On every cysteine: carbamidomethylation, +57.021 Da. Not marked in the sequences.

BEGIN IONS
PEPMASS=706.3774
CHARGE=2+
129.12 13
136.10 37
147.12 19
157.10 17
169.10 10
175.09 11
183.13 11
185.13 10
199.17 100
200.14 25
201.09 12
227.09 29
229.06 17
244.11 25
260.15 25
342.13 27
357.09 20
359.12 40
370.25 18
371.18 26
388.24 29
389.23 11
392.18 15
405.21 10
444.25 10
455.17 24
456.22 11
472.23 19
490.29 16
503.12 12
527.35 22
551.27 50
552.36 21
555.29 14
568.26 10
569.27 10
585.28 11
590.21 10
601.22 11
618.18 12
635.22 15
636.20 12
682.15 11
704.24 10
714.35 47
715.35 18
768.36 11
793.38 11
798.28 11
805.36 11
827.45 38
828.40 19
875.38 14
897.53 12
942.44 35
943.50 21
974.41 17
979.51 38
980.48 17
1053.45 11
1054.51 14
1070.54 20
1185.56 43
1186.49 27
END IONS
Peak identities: y1-H2O at 129.12, imm Y at 136.10, y1 at 147.12, a2 at 199.17, b2 at 227.09, y2 at 260.15, b3 at 342.13, y3-H2O at 370.25, y3-NH3 at 371.18, y3 at 388.24, y3 isotope at 389.23, y4 at 551.27, y4 isotope at 552.36, b5-NH3 at 568.26, b5 at 585.28, y5 at 714.35, y5 isotope at 715.35, y6 at 827.45, y6 isotope at 828.40, y7 at 942.44, y7 isotope at 943.50, y8-NH3 at 1053.45, y8 at 1070.54, y9 at 1185.56, y9 isotope at 1186.49
Ranked matches:
  LLDQDLYYQLK [99%]
Modified residues: none; Elemental formula: C66H102N14O20; Theoretical neutral mass: 1410.7395 Da; Precursor error: +0.5 ppm; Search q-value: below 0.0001; From protein: Peptide chain release factor 3 (prfC, Q110K2); Location: 221-231; Precursor neutral mass: 1410.740 Da

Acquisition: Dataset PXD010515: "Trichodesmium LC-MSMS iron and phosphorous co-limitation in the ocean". Taxonomy: Trichodesmium erythraeum IMS101. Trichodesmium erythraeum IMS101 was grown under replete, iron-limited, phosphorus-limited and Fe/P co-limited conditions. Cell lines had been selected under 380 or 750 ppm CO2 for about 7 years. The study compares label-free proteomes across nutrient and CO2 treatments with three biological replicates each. Sample conditions: strain: IMS101. enzyme=trypsin. Instrument of acquisition: Orbitrap Fusion. The fragment scans are low resolution (about ±0.5 m/z).